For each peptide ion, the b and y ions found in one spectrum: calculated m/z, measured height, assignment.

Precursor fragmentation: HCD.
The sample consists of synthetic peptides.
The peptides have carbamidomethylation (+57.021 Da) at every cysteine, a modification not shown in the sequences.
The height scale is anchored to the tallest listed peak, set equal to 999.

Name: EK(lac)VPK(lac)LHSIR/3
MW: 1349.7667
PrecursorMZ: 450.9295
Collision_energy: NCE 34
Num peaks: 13
175.119 300 y1
256.651 30 y4 2+
288.203 51 y2
330.166 96 b2
375.235 146 y3
413.251 90 y6 2+
429.234 25 b3
461.777 999 y7 2+
511.311 51 y8 2+
512.294 299 y4
625.378 444 y5
825.494 270 y6
922.547 107 y7

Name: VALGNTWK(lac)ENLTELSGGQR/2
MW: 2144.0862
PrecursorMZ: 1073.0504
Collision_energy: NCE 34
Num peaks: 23
171.113 204 b2
175.119 513 y1
284.197 47 b3
303.178 47 y2
341.218 118 b4
360.199 93 y3
417.220 286 y4
504.252 497 y5
556.309 52 b6
617.337 443 y6
742.388 33 b7
746.379 297 y7
847.427 693 y8
942.504 39 b8
960.511 305 y9
1074.554 716 y10
1185.590 139 b10
1203.596 999 y11
1403.713 849 y12
1589.792 479 y13
1690.839 112 y14
1804.882 42 y15
1861.904 57 y16

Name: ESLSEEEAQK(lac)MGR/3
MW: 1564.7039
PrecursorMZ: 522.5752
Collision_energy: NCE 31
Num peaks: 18
175.119 355 y1
217.082 354 b2
232.140 522 y2
282.152 104 y4 2+
330.166 300 b3
346.181 146 y5 2+
363.181 999 y3
381.700 140 y6 2+
563.297 915 y4
675.283 165 b6
691.356 758 y5
696.303 15 b12 2+
762.393 356 y6
804.326 57 b7
875.363 24 b8
891.435 82 y7
1003.421 27 b9
1149.521 14 y9

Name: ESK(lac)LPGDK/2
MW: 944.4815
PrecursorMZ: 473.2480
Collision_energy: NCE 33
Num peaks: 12
147.113 65 y1
208.611 1 y4 2+
217.082 21 b2
262.140 83 y2
319.161 151 y3
365.211 11 y6 2+
400.195 40 b7 2+
408.727 12 y7 2+
416.214 999 y4
529.298 185 y5
729.414 40 y6
816.446 27 y7

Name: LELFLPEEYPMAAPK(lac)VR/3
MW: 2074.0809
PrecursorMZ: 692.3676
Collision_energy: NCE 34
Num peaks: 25
175.119 205 y1
243.134 395 b2
274.187 13 y2
286.182 118 y4 2+
356.218 218 b3
357.219 36 y6 2+
471.265 164 y8 2+
474.303 28 y3
503.286 150 b4
552.797 21 y9 2+
571.356 676 y4
616.370 75 b5
642.393 303 y5
713.423 614 b6
713.430 614 y6
842.466 12 b7
844.471 369 y7
941.524 999 y8
971.508 46 b8
1104.587 102 y9
1134.572 53 b9
1233.630 73 y10
1362.665 30 b11
1362.672 30 y11
1459.725 48 y12

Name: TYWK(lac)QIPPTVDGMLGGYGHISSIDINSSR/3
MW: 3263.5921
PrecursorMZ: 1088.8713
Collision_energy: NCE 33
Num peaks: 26
175.119 150 y1
265.118 63 b2
349.183 24 y3
451.198 59 b3
463.226 64 y4
576.310 164 y5
651.314 85 b4
691.337 87 y6
779.372 70 b5
891.453 43 y8
892.456 77 b6
978.485 122 y9
1090.026 123 y21 2+
1091.569 80 y10
1138.552 79 y22 2+
1187.079 657 y23 2+
1187.580 999 b21 2+
1228.628 51 y11
1285.650 82 y12
1286.678 61 b10
1287.639 30 b23 2+
1505.734 34 y14
1562.756 91 y15
1675.840 41 y16
1863.902 52 y18
1978.929 38 y19

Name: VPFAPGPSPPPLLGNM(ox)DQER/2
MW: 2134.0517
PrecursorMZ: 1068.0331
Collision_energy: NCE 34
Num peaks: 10
175.119 999 y1
197.128 569 b2
344.197 343 b3
415.234 581 b4
643.314 307 y11 2+
691.840 442 y12 2+
860.920 464 y16 2+
1285.620 301 y11
1382.673 663 y12
1720.832 300 y16

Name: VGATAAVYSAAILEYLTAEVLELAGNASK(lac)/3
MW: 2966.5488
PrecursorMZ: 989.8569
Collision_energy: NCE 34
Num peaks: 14
110.071 45 y1 2+
157.097 29 b2
219.134 412 y1
228.134 123 b3
306.166 57 y2
329.182 299 b4
377.203 62 y3
400.219 96 b5
619.305 20 y6
1075.578 69 b12
1273.663 143 y12
1370.718 999 y26 2+
1480.768 214 b15
1650.859 56 y15

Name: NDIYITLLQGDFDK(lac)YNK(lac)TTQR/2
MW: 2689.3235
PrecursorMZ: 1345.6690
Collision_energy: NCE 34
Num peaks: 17
175.119 300 y1
230.077 225 b2
343.161 999 b3
404.225 145 y3
505.273 187 y4
506.225 304 b4
705.389 128 y5
720.356 124 b6
819.432 166 y6
982.495 161 y7
1182.611 349 y8
1297.638 209 y9
1444.707 341 y10
1559.734 133 y11
1616.755 651 y12
1744.814 317 y13
1857.898 324 y14

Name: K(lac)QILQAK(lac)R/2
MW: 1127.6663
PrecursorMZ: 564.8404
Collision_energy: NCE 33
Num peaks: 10
175.119 323 y1
329.182 565 b2
375.235 96 y2
442.266 205 b3
446.272 166 y3
555.350 23 b4
574.331 305 y4
687.415 681 y5
800.499 999 y6
928.557 256 y7

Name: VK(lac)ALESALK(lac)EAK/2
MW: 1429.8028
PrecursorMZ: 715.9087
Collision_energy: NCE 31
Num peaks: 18
147.113 490 y1
218.150 108 y2
300.192 999 b2
347.193 37 y3
366.219 3 y6 2+
371.229 626 b3
386.216 65 b7 2+
484.313 60 b4
547.309 138 y4
613.356 31 b5
666.374 51 y11 2+
731.430 76 y6
818.462 370 y7
947.504 540 y8
1060.589 456 y9
1084.625 10 b9
1131.626 952 y10
1331.742 6 y11

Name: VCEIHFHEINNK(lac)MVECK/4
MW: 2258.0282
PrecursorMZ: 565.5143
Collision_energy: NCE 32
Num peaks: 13
147.113 999 y1
389.149 30 b3
403.199 26 y9 3+
427.201 86 b10 3+
446.213 21 y10 3+
462.213 12 b7 2+
502.233 48 b4
666.295 8 y5
667.317 17 y15 3+
668.815 558 y10 2+
810.879 49 y12 2+
923.419 117 b7
980.454 45 y7